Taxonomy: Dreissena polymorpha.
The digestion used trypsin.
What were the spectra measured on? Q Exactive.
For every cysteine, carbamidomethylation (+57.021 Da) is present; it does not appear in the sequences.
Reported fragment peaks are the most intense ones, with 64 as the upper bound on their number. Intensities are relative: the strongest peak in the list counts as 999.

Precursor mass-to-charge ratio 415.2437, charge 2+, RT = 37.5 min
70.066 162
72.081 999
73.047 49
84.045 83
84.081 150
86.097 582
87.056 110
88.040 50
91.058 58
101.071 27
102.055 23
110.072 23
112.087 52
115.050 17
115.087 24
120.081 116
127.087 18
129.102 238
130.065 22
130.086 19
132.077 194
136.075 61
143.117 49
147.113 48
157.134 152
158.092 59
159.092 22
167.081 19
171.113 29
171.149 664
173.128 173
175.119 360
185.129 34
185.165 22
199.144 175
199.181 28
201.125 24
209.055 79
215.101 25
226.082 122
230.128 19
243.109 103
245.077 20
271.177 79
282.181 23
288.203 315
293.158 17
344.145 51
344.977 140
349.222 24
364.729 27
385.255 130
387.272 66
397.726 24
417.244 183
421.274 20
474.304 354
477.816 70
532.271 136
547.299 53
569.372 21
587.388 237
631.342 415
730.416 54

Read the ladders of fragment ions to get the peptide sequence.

For precursor m/z 415.2437 and charge 2+: neutral mass 828.473 Da.

From the C-terminus, the y series, with water plus one proton (19.018) as its origin:
y1 175.119: +156.101 = R
y2 288.203: +113.084 = L/I
y3 417.244: +129.041 = E
y4 532.271: +115.027 = D
y5 631.342: +99.071 = V
y6 730.416: +99.074 = V
Gap between the last y ion and the whole peptide (MH+): 99.06 = V

The match is the peptide VVVDELR. Its calculated mass is 828.471 Da. The ladders do not distinguish L from I.

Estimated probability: 99%
Identified fragments:
immonium V: 72.081
immonium E-H2O: 84.045
immonium L/I: 86.097
immonium D: 88.040
immonium E: 102.055
immonium R-NH3: 112.087
y1-NH3: 158.092
a2: 171.149
y1: 175.119
b2: 199.144
VD internal: 215.101
DE internal: 245.077
y2-NH3: 271.177
y2: 288.203
VDE internal: 344.145
y3: 417.244
y4: 532.271
y5: 631.342
y6: 730.416